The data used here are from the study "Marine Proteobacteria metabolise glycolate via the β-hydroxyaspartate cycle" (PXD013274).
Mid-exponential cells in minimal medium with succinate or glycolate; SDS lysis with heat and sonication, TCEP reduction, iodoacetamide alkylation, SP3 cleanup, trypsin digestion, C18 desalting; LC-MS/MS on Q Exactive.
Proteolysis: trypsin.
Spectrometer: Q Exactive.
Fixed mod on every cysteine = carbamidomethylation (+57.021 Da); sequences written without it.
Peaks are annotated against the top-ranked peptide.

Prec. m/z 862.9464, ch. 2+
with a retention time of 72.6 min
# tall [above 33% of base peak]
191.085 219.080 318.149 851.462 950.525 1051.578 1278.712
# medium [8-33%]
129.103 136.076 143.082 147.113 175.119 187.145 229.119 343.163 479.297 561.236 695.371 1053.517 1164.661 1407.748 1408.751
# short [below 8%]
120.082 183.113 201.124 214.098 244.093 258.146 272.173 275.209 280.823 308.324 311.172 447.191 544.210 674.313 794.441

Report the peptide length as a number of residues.
16 residues.

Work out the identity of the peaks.
147.113 is y1+; 275.209 is y2+; 479.297 is y4+; 695.371 is y6+; 794.441 is y7+; 851.462 is y8+; 950.525 is y9+; 1051.578 is y10+; 1164.661 is y11+; 1278.712 is y12+; 1407.748 is y13+; 219.080 is b2+; 318.149 is b3+; 447.191 is b4+; 561.236 is b5+; 674.313 is b6+; 129.103 is y1-H2O+; 544.210 is b5-NH3+; 191.085 is a2+; 183.113 is int TV-H2O; 201.124 is int TV; 229.119 is int VE; 244.093 is int EN; 258.146 is int TVG; 343.163 is int VEN; 120.082 is Imm-F; 1408.751 is y13+ isotope

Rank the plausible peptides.
1. SMVENLTVGVSEGFKK - very high